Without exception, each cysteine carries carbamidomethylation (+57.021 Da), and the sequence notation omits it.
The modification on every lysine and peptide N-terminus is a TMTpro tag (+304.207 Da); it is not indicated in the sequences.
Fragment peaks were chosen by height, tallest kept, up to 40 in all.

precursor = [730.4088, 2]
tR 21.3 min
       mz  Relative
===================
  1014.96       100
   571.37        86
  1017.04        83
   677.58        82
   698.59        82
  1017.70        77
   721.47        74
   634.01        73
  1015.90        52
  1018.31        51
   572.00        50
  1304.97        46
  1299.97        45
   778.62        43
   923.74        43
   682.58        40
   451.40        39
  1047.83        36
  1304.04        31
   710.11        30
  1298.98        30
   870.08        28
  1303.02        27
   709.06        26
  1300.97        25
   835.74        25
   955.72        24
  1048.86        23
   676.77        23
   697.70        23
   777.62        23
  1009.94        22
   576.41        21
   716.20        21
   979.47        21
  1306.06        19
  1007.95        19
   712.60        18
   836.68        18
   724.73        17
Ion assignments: 451.40 [y1 +K] | 682.58 [y3 +CA] | 955.72 [y6 +SAD] | 778.62 [b5] | 721.47 [precursor-H2O^2+]
Leading candidate: SISADCAK
Probability correct: 90%
Modifications: only the fixed ones
Explained intensity: 14%
Bond coverage: 3 of 7
From protein: A-kinase anchor protein 13 (AKAP13, Q12802)
Residues whose order the peaks leave open: S1-I2, S3-D5, C6-A7

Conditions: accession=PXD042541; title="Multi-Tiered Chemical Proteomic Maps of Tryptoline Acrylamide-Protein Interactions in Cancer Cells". The biological source of the sample is Homo sapiens. Human cancer cells treated with alkynylated stereoprobes; labelled proteins enriched and analysed by multiplexed chemoproteomic LC-MS/MS on Orbitrap Fusion/Eclipse. Sample conditions: strain: Ramos; material: cells. The enzyme used for digestion was trypsin. Acquired with CID fragmentation. MS2 resolution: low (0.5 m/z tolerance).